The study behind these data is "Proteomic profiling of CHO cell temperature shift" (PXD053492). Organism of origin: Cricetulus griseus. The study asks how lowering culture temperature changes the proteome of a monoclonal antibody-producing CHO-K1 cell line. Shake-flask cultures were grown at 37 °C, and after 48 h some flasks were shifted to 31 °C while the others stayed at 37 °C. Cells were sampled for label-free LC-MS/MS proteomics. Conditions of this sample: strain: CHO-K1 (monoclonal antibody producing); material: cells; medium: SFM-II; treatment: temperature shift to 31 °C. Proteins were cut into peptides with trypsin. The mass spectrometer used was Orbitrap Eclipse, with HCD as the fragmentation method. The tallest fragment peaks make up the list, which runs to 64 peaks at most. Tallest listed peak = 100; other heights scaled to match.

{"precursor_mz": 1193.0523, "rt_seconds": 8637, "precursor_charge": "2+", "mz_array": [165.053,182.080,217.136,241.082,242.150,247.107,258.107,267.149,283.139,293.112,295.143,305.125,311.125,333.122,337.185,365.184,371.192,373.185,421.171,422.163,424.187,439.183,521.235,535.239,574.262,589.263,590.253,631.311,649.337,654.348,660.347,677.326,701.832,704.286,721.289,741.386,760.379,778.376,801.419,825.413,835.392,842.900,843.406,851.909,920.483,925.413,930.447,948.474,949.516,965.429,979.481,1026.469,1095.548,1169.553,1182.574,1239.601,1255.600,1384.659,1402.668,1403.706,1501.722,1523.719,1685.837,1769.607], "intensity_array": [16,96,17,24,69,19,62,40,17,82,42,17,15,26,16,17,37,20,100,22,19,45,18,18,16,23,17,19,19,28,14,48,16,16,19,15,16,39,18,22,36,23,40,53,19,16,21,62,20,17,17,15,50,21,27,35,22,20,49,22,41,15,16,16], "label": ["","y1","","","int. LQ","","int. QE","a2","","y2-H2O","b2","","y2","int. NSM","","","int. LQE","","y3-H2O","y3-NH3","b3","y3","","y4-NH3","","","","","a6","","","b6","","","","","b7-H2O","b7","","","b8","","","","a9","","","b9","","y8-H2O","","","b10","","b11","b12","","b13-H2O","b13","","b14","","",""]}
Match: FFEGPVTGIFSGYVNSMLQEY, probability 99%
Molecular formula: C112H157N23O33S
Monoisotopic mass: 2384.1035 Da
Precursor error: -5.6 ppm
Explained intensity: 62%
Cleavages seen: 14 of 20
Protein match: Exportin-2 (Cse1l, G3HES3)
Location: 396-416
Precursor neutral mass: 2384.090 Da